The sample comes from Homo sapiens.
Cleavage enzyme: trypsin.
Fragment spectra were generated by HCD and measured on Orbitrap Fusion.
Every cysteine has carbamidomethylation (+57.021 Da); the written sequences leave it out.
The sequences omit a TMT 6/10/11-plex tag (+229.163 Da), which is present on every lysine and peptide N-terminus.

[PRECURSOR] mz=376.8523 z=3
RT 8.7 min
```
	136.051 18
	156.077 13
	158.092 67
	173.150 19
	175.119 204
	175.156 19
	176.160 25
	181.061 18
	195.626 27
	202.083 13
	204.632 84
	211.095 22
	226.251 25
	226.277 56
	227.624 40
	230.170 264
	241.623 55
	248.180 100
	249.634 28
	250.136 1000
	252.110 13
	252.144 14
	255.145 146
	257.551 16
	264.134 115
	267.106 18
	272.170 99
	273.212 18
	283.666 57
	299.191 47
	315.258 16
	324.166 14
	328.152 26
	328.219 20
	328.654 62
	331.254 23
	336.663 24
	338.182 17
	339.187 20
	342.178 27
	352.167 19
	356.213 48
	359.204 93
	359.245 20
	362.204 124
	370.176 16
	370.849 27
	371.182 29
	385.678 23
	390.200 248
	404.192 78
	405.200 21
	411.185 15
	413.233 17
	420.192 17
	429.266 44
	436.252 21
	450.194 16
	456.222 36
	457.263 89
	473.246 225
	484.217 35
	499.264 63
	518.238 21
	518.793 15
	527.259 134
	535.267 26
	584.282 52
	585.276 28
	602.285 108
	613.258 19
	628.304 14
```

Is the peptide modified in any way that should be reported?
Negative.

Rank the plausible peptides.
CHENSPR - very high, 99%

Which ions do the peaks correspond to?
230.170 cleaved tag; 390.200 b1; 473.246 y4; 175.119 y1; 255.145 y2-17; 527.259 b2; 362.204 a1; 264.134 b2^2; 602.285 y5; 272.170 y2; 359.204 y3; 158.092 y1-17; 499.264 a2; 328.654 b3^2; 584.282 y5-18; 456.222 y4-17; 371.182 p-18^3 isotope; 370.849 p-18^3; 342.178 y3-17; 385.678 b4^2; 370.176 y6^2; 628.304 a3; 202.083 int. NS

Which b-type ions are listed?
b1, b2, b3 and b4.

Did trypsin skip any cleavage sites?
No site was missed.